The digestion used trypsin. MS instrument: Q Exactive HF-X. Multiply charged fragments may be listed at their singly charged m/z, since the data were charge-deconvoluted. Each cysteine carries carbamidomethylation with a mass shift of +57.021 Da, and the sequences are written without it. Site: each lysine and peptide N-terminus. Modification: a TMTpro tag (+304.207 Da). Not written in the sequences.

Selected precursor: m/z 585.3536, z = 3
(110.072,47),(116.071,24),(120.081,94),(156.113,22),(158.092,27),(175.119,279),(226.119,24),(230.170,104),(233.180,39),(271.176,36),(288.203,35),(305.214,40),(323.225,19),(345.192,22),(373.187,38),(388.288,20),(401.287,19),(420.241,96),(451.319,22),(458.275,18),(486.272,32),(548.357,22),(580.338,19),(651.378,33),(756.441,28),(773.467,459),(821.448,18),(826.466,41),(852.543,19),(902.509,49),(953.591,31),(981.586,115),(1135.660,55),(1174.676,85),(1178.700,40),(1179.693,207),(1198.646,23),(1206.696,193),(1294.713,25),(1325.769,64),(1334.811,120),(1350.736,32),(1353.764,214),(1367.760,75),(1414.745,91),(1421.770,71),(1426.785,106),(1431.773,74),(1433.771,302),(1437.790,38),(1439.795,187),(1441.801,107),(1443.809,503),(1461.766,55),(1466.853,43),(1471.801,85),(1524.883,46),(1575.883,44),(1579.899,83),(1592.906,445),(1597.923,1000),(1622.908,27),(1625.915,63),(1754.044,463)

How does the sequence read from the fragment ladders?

The precursor's neutral mass is 1753.039 Da, given m/z 585.3536 and charge 3+.

Start at 19.018 (water plus a proton) and follow the y series from the C-terminus:
y1 175.119: +156.101 = R
y2 288.203: +113.084 = L/I
y3 401.287: +113.084 = L/I
y4 548.357: +147.070 = F
y 773.467: +225.110 = a gap, perhaps P + Q
y 902.509: +129.042 = E
y 1334.811: +432.302 = K(+304.21)
What remains between the final y ion and the whole peptide (MH+)? 419.24 = D with the terminal +304.21

b series, N-terminal residue first, counted from a proton (1.007):
b1 420.241: +419.234 = D with the terminal +304.21
b2 852.543: +432.302 = K(+304.21)
b3 981.586: +129.043 = E
b5 1135.660: +154.074 = a gap, perhaps G + P
b6 1206.696: +71.036 = A
b7 1353.764: +147.068 = F
b8 1466.853: +113.089 = L/I
Beyond the last b ion, up to the whole peptide (MH+, less water): 269.18 = a gap, perhaps L/I + R

What the steps support is DKE[154.074 Da]AFLLR; they leave the rest open. Mass does not tell L from I, so L stands for either.

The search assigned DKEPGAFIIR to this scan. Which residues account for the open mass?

154.074: PG, 154.074 by calculation
The peptide's calculated mass is 1753.038 Da.

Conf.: very high, 99%
Assignments: 120.081 -> Imm-F, 158.092 -> y1-NH3, 175.119 -> y1, 226.119 -> int. PGA, 271.176 -> y2-NH3, 288.203 -> y2, 305.214 -> intact tag, 373.187 -> int. PGAF, 401.287 -> y3, 420.241 -> b1, 486.272 -> int. PGAFI, 548.357 -> y4, 756.441 -> y7-NH3, 773.467 -> y7, 852.543 -> b2, 902.509 -> y8, 953.591 -> a3, 981.586 -> b3, 1135.660 -> b5, 1178.700 -> a6, 1206.696 -> b6, 1325.769 -> a7, 1334.811 -> y9, 1353.764 -> b7, 1466.853 -> b8, 1754.044 -> precursor